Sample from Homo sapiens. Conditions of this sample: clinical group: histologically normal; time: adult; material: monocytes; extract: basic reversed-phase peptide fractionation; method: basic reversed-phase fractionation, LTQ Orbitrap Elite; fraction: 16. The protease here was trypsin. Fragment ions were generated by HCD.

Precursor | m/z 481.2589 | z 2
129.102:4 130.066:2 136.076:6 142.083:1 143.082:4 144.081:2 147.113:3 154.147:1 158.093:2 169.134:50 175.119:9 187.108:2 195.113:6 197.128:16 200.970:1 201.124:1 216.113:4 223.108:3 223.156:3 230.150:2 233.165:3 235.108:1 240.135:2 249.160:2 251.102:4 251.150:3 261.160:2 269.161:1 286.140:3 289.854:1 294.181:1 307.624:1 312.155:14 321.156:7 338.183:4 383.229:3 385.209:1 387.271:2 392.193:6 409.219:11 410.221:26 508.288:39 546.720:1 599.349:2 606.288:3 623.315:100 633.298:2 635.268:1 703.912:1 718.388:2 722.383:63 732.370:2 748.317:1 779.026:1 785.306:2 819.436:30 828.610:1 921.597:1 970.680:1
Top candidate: [Carbamyl]-VPVDVAYR (99%)
Elemental formula: C43H68N12O13 | Precursor error: +0.4 ppm | Cleavages seen: 7 of 7 | Neutral mass: 960.503 Da | Order not shown by the fragments: none
Fragment annotation: 175.119: y1 +R; 338.183: y2 +Y; 409.219: y3 +A; 508.288: y4 +V; 623.315: y5 +D; 722.383: y6 +V; 819.436: y7 +P; 410.221: y7^2; 143.082: b1 +[Carbamyl]-V; 240.135: b2 +P; 158.093: y1-NH3; 321.156: y2-NH3; 392.193: y3-NH3; 606.288: y5-NH3; 169.134: int PV-CO; 197.128: int PV; 235.108: int AY; 286.140: int DVA; 312.155: int PVD; 385.209: int VDVA; 136.076: imm. Y